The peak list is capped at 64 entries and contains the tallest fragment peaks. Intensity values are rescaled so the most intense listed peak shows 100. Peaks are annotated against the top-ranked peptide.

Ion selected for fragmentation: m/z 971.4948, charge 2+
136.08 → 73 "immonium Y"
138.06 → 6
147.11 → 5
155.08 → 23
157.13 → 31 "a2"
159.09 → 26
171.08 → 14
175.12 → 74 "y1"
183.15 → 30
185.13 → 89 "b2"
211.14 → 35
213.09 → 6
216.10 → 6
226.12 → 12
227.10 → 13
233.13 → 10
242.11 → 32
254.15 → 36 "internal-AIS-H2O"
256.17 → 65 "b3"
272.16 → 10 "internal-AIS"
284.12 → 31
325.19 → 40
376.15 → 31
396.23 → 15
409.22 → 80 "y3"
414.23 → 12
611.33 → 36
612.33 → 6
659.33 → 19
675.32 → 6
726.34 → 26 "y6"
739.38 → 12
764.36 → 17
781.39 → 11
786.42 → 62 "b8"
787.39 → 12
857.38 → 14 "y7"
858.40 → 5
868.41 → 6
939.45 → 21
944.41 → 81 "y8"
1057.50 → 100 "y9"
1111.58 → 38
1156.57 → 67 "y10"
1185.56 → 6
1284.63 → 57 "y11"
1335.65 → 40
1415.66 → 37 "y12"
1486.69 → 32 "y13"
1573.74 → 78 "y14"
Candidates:
1) LAAISAMQVLSMTTDAYR	0.99

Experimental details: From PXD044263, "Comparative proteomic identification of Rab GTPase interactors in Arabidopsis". Species: Arabidopsis thaliana. Conditions of this sample: strain: Col-0; material: roots; treatment: naphthyl acetic acid; dose: 5 µM; time: 3 days after treatment (17 days growth); medium: 0.3x Murashige and Skoog, 1% sucrose, liquid; extract: anti-GFP co-immunoprecipitation of crosslinked microsomes. Digestion protease: trypsin. The data come from Q Exactive.